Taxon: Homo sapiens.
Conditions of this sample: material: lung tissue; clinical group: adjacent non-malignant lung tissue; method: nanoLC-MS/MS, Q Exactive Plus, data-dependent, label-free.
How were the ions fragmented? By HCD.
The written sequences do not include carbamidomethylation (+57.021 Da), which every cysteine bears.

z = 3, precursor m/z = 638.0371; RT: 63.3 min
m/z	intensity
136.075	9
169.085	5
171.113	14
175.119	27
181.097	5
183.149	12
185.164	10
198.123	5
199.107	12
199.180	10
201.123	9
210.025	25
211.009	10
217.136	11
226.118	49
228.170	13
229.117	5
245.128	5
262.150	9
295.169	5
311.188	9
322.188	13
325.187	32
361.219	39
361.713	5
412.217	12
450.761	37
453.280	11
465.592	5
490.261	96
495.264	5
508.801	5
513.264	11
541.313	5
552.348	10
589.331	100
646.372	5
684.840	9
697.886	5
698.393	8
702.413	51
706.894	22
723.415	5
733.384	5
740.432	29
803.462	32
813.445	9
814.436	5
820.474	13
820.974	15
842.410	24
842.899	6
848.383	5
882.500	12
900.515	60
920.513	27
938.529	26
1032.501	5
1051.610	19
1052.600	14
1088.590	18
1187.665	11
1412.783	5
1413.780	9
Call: [Carbamyl]-TKKVPQVSTPTLVEVSR (confidence 0.99)
Chemical formula: C83H146N24O27 | Bonds covered: 12 of 16 | Protein: Albumin (ALB, P02768) | Location: 436-452 | Species: Homo sapiens | Observed mass: 1911.089 Da | Stretches of unproven order: T1-K2, K3-V4, P5-Q6, S8-T9
Ion assignments: 171.113 = internal-TP-CO; 175.119 = y1; 181.097 = internal-TP-H2O; 198.123 = internal-PQ-CO; 199.107 = internal-TP; 201.123 = internal-VE-CO; 226.118 = internal-PQ; 228.170 = internal-KV; 229.117 = internal-VE; 262.150 = y2; 295.169 = y5 2+; 325.187 = internal-VPQ; 361.219 = y3; 412.217 = internal-PQVS; 450.761 = y8 2+; 453.280 = internal-KVPQ; 490.261 = y4; 513.264 = internal-PQVST; 589.331 = y5; 697.886 = y13-H2O 2+; 698.393 = y13-H2O 2+ isotope; 702.413 = y6; 706.894 = y13 2+; 803.462 = y7; 820.474 = y15 2+; 820.974 = y15 2+ isotope; 882.500 = y8-H2O; 900.515 = y8; 1088.590 = y10; 1187.665 = y11; 1412.783 = y13